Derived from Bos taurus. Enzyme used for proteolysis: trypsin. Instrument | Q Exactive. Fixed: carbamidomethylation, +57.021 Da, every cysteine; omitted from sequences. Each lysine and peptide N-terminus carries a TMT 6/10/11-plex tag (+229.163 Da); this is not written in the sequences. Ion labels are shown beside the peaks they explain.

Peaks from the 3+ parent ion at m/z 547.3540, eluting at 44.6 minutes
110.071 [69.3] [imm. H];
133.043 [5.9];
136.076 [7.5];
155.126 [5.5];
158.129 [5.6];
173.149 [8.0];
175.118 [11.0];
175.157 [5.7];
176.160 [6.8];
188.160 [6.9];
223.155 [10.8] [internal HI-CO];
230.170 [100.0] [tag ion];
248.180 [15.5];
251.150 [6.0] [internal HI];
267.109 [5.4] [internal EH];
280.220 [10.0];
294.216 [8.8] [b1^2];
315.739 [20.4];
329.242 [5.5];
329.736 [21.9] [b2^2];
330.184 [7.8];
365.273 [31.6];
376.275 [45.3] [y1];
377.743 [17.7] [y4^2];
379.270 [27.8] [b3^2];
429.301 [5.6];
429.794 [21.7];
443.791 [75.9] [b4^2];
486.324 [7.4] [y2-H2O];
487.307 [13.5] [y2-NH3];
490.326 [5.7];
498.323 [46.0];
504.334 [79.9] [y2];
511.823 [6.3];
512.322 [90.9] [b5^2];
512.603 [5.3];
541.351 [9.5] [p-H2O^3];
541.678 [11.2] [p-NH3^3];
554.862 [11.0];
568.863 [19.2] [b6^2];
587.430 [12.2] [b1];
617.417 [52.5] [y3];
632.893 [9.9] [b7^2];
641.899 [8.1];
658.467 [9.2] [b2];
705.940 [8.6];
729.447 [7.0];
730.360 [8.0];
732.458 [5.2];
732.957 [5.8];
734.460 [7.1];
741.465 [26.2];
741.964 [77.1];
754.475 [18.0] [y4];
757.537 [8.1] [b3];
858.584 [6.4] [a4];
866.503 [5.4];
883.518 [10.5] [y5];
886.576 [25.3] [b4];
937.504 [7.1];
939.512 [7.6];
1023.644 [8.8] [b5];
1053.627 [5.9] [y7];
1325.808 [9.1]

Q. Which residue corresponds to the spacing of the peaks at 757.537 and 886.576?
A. With a residue mass of 129.043, glutamate (E) matches the gap of 129.039.

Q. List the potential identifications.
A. KAVEHIQK
Match confidence: 99%

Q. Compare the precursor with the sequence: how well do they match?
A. Theory gives m/z 547.3536; the error is then +0.7 ppm.

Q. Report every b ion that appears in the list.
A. b1, b2, b3, b4, b5, b6 and b7.

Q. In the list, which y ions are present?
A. y1, y2, y3, y4, y5 and y7.

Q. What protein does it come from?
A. Apolipoprotein A-IV (APOA4, Q32PJ2), residues 44 to 51.